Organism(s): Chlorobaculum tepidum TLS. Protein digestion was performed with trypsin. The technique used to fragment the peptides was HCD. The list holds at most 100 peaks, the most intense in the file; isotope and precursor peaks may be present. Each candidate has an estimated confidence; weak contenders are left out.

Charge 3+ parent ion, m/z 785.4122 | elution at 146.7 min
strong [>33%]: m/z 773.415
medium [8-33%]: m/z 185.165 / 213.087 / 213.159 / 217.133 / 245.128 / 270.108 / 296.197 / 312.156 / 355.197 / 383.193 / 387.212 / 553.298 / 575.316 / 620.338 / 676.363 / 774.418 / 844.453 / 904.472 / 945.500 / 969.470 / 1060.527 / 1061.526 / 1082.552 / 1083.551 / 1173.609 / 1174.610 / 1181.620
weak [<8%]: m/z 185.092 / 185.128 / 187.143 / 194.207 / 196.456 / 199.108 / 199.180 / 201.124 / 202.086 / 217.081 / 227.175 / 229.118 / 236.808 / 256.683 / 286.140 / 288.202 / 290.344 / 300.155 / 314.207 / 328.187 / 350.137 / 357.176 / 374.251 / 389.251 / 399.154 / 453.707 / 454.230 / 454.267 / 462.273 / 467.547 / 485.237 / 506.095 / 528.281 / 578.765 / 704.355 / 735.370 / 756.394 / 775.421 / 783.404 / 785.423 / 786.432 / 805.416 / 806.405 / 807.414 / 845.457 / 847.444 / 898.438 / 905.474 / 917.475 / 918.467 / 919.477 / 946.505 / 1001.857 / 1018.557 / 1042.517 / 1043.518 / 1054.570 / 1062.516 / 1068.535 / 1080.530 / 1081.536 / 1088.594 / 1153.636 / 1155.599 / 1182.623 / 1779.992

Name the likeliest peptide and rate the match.
YKSAGLYDALVLDTAPTGETLR (almost certain, 99%)

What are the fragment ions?
- 288.202: y2
- 389.251: y3
- 575.316: y5
- 676.363: y6
- 773.415: y7
- 387.212: y7^2+
- 844.453: y8
- 945.500: y9
- 1060.527: y10
- 1173.609: y11
- 620.338: b6
- 783.404: b7
- 898.438: b8
- 969.470: b9
- 485.237: b9^2+
- 1082.552: b10
- 1181.620: b11
- 756.394: y7-NH3
- 1042.517: y10-H2O
- 1155.599: y11-H2O
- 245.128: b5-H2O^2+
- 185.128: int. AL
- 185.165: int. LV-CO
- 199.108: int. PT
- 201.124: int. LD-CO
- 213.159: int. LV
- 217.081: int. DT
- 229.118: int. LD
- 300.155: int. DAL
- 328.187: int. VLD
- 350.137: int. YDA
- 774.418: y7 iso1
- 775.421: y7 iso2
- 845.457: y8 iso1
- 946.505: y9 iso1
- 1043.518: y10-H2O iso1
- 1061.526: y10 iso1
- 1083.551: b10 iso1
- 1174.610: y11 iso1
- 1182.623: b11 iso1

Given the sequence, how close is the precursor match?
Referenced to the computed m/z of 785.4128, the error is -0.8 ppm.

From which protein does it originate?
Putative arsenical pump-driving ATPase (CT1945, Q46366), residues 119 to 140.

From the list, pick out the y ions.
y2, y3, y5, y6, y7, y8, y9, y10 and y11.

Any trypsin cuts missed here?
1 altogether: after K2.